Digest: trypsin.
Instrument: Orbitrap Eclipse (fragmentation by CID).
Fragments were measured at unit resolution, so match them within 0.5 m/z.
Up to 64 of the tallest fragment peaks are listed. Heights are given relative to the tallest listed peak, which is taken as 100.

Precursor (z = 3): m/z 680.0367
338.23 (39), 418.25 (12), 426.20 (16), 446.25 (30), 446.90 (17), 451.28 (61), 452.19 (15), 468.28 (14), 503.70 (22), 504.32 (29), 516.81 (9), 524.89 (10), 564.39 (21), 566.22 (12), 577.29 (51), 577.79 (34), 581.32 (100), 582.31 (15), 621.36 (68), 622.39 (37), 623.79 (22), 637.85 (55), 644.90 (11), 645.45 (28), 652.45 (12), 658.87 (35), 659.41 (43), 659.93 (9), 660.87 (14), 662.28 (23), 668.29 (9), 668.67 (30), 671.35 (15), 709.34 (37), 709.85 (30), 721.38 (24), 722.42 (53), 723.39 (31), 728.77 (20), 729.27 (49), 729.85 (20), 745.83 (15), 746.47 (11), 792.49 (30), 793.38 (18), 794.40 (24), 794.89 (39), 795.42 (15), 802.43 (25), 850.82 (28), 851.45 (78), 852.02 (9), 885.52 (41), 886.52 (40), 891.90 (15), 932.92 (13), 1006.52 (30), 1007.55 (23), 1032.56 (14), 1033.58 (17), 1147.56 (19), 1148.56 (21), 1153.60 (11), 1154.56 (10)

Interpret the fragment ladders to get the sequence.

Charge 3+ and m/z 680.0367 put the neutral mass of the precursor at 2037.088 Da.

Beginning at water plus a proton (19.018), read the y ions from the C-terminus:
y2 338.23: +319.21 = possibly R + Y (order not shown)
y3 451.28: +113.05 = L/I
y4 564.39: +113.11 = L/I
y5 621.36: +56.97 = G
y6 722.42: +101.06 = T
y7 885.52: +163.10 = Y
y8 1032.56: +147.04 = F
y9 1147.56: +115.00 = D
From the last y ion to the intact peptide (MH+): 890.54 = an unresolved gap

b series, read from the N-terminus, beginning at a proton (1.007):
b1 418.25: +417.24 = L/I with the terminal +304.21
b2 581.32: +163.07 = Y
b4 792.49: +211.17 = possibly N + P (order not shown)
b6 1006.52: +214.03 = possibly D + V, or L/I + T (order not shown)
b7 1153.60: +147.08 = F

Across the two ladders, b 792.49 to the complement of y 1147.56: 99.05 = V

Sequence with mass gaps: (tmtpro)-LY<gap 211.17>VDFYTGLL<gap 319.21>. Mass does not tell L from I, so L stands for either.

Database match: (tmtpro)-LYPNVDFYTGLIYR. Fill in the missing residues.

PN weighs 211.096, for the gap of 211.17.
YR weighs 319.164, for the gap of 319.21.
The peptide's calculated mass is 2037.090 Da.

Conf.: almost certain
Interpreted peaks: 338.23 y2, 418.25 b1, 451.28 y3, 452.19 y3 isotope, 516.81 y8(2+), 564.39 y4, 577.29 b7(2+), 581.32 b2, 582.31 b2 isotope, 621.36 y5, 622.39 y5 isotope, 623.79 y10(2+), 658.87 b8(2+), 709.34 b9(2+), 722.42 y6, 723.39 y6 isotope, 729.27 y12(2+), 792.49 b4, 793.38 b4 isotope, 794.89 b11(2+), 851.45 b12(2+), 885.52 y7, 1006.52 b6, 1007.55 b6 isotope, 1032.56 y8, 1147.56 y9, 1153.60 b7, 1154.56 b7 isotope